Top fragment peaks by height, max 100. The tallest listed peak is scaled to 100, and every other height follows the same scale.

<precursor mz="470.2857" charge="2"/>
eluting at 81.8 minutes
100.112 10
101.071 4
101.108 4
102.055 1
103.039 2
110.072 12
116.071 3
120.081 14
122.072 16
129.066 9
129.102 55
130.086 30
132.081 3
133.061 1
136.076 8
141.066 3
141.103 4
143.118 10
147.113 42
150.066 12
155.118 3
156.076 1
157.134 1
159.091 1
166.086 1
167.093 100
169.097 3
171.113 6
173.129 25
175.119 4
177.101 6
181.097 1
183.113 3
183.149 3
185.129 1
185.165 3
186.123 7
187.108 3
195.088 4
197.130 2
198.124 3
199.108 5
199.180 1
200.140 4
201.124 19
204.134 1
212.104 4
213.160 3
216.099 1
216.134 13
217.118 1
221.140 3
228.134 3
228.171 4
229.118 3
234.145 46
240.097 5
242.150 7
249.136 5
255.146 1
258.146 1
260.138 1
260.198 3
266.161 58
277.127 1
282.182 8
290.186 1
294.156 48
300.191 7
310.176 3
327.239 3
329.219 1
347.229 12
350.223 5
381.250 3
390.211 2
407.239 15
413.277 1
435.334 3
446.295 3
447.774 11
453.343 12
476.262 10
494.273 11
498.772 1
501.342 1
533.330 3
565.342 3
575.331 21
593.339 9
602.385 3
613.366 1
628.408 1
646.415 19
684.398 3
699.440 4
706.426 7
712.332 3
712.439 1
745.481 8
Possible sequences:
1) [+57.0215]-HVLSVLSK, probability 75%
2) H[+57.0215]VLSVLSK, probability 15%
Localization is not certain.
Protein match: Glutathione synthetase (GSS, P48637) | Position in protein: 165-172 | Protein's organism: Homo sapiens | Measured neutral mass: 938.557 Da
Peak labels, assuming the first: y1+ = 147.113; y2+ = 234.145; y3+ = 347.229; y4+ = 446.295; y5+ = 533.330; y6+ = 646.415; y7+ = 745.481; b1+ = 195.088; b2+ = 294.156; b3+ = 407.239; b4+ = 494.273; b5+ = 593.339; b6+ = 706.426; y1-H2O+ = 129.102; y1-NH3+ = 130.086; y2-H2O+ = 216.134; y2-NH3+ = 217.118; y3-H2O+ = 329.219; y6-H2O+ = 628.408; b4-H2O+ = 476.262; b5-H2O+ = 575.331; a1+ = 167.093; a2+ = 266.161; a5+ = 565.342; int(SV-H2O) = 169.097; int(LS-CO) = 173.129; int(LS-H2O) = 183.113; int(VL-CO) = 185.165; int(SV) = 187.108; int(LS) = 201.124; int(VL) = 213.160; int(VLS-H2O) = 282.182; int(VLS) = 300.191; int(LSVL) = 413.277; Imm-K = 101.108; Imm-H = 110.072

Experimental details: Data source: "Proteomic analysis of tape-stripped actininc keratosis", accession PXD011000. The sample analysed here came from Homo sapiens. Recorded for this sample: material: skin stratum corneum (tape strip); clinical group: actinic keratosis lesion. Digestion: trypsin. The fragmentation method was HCD, and the measurements were made on Q Exactive.